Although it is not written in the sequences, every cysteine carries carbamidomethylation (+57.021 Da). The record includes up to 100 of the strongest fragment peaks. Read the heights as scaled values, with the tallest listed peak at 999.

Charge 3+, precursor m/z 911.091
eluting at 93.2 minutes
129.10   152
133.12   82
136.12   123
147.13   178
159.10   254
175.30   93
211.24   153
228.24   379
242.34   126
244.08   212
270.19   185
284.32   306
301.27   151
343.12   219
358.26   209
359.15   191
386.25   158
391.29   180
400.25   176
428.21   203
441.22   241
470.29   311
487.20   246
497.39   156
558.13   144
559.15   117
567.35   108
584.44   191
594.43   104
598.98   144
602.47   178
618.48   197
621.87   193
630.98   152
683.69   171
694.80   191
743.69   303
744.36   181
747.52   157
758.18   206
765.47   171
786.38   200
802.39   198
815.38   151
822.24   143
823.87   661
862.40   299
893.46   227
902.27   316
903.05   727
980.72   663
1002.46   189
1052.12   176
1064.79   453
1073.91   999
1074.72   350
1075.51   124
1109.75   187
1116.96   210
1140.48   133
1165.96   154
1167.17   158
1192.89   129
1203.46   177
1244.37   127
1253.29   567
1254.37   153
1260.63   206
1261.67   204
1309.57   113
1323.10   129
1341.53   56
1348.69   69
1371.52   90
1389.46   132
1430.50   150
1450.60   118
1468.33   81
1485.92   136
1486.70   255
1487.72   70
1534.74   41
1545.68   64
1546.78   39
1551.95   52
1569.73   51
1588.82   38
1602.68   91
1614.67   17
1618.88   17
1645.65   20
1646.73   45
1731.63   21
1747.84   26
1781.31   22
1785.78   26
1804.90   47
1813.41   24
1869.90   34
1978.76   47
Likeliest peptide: VQDGWWGVGTCPQGPEDDSIRPFK, probability 0.99
Modifications: only the fixed ones | Theoretical neutral mass: 2730.2496 Da | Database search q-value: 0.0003 | Residues the ladder does not order: V1-Q2, G7-V8, G9-T10, P15-D17, S19-R21, P22-F23
Fragment ions:
1073.91: y19++
980.72: y18++
823.87: y14++
228.24: b2
902.27: y16++
743.69: y13++
862.40: y7
159.10: immonium W
893.46: y16-H2O++
343.12: b3
1260.63: y11
1261.67: y11 M+1
694.80: y12++
744.36: a6
391.29: y3
147.13: y1
1203.46: y10
400.25: b4
747.52: y6
630.98: y11++
129.10: y1-H2O
1485.92: y13
1869.90: b17
1785.78: y16-H2O
1645.65: y14

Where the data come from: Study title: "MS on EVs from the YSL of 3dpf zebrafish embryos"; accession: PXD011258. Material from Danio rerio was analysed. Experimental condition: material: extracellular vesicles. Digest: trypsin. Spectra from LTQ Orbitrap, fragmentation method HCD. Expect fragment mass errors of up to 0.5 m/z.